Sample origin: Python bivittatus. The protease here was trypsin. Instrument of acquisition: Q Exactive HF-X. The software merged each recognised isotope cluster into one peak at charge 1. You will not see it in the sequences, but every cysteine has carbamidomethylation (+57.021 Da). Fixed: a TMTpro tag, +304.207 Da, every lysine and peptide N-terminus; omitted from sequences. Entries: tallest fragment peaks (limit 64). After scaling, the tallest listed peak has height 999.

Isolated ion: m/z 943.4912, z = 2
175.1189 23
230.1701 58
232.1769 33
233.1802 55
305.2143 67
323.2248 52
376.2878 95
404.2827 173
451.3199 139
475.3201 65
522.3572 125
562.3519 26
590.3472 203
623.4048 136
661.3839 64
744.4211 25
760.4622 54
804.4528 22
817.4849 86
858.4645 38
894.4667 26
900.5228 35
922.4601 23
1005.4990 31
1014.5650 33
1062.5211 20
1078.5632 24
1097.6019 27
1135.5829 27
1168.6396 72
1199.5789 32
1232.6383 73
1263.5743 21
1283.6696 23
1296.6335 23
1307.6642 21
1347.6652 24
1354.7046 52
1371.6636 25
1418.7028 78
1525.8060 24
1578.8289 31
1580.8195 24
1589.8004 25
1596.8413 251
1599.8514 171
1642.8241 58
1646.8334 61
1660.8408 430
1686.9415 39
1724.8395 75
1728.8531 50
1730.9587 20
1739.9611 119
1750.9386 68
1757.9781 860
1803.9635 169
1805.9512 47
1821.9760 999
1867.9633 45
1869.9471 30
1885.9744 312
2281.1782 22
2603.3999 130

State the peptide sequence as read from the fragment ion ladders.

Charge 2+ and m/z 943.4912 put the neutral mass of the precursor at 1884.968 Da.

From a start of water plus a proton (19.018), the y ions read from the C-terminal end:
y1 451.3199: +432.3021 = K(+304.21)
y2 522.3572: +71.0373 = A
y3 623.4048: +101.0476 = T
y4 760.4622: +137.0574 = H
y5 817.4849: +57.0227 = G
y7 1078.5632: +261.0783 = tentatively C(+57.02) + T, or M(+15.99) + N, order unknown
y9 1296.6335: +218.0703 = tentatively A + M(+15.99), or M + S, order unknown
Beyond the last y ion, up to the whole peptide (MH+): 589.34 = tentatively E + R, or V + W, after taking off the terminal +304.21, order unknown

b-ion ladder, read starting at the N-terminus, from a single proton (1.007):
b1 404.2827: +403.2754 = V with the terminal +304.21
b2 475.3201: +71.0374 = A
b3 590.3472: +115.0271 = D
b4 661.3839: +71.0367 = A
b6 922.4601: +261.0762 = tentatively C(+57.02) + T, or M(+15.99) + N, order unknown
b ion 1263.5743: +341.1142 = a gap, not read here
Difference between MH+ less water and the last b ion: 604.39 = a gap, not read here

Given the precursor mass, the b ion at 661.3839 and the y ion at 1078.5632 break bonds that are 147.04 apart: M(+15.99)
Given the precursor mass, the b ion at 922.4601 and the y ion at 1078.5632 break bonds that are 114.04 apart: N
Given the precursor mass, the b ion at 922.4601 and the y ion at 817.4849 break bonds that are 147.04 apart: M(+15.99)

The matching peptide is VADAM[+15.9949]NM[+15.9949]GHTAK; 1884.968 Da is its calculated mass.

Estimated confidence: secure, 99%
Fragment matches: cleaved tag at 305.2143 | a_1 at 376.2878 | b_1 at 404.2827 | y_1 at 451.3199 | b_2 at 475.3201 | y_2 at 522.3572 | a_3 at 562.3519 | b_3 at 590.3472 | y_3 at 623.4048 | b_4 at 661.3839 | b_5-CH4SO at 744.4211 | y_4 at 760.4622 | y_5 at 817.4849 | b_6-CH4SO at 858.4645 | a_6 at 894.4667 | y_6-CH4SO at 900.5228 | b_6 at 922.4601 | b_7-CH4SO at 1005.4990 | y_7-CH4SO at 1014.5650 | b_8-CH4SO at 1062.5211 | y_7 at 1078.5632 | b_9-CH4SO at 1199.5789 | y_9-CH4SO at 1232.6383 | b_9 at 1263.5743 | y_9 at 1296.6335 | y_10-CH4SO at 1347.6652 | b_11-CH4SO at 1371.6636 | y_11-CH4SO at 1418.7028 | precursor at 1885.9744